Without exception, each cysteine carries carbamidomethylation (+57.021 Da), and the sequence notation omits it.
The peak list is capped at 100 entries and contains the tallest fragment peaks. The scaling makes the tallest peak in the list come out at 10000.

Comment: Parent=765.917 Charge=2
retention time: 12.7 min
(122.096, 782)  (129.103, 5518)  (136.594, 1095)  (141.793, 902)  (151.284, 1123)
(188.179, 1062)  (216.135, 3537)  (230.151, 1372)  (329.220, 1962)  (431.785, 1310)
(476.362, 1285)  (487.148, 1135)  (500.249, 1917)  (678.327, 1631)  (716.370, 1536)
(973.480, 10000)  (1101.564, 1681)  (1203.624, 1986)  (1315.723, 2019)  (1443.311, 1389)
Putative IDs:
1) SKITKPNVYHESK | probable
Elemental formula: C68H111N19O21; Residues the ladder does not order: S1-K2, T4-K5, P6-Y9, H10-K13
Peak annotations: {"y1-H2O": 129.103, "b2": 216.135, "TK internal": 230.151, "b3": 329.220, "y4": 500.249, "y8": 973.480}

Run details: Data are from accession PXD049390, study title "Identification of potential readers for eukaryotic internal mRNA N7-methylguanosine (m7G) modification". The sample under study is from Homo sapiens. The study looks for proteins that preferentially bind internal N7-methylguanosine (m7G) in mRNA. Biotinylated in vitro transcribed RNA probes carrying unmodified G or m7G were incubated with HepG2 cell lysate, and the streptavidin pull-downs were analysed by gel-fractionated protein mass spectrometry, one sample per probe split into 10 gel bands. The digesting enzyme was trypsin. MS instrument: Orbitrap Fusion Lumos.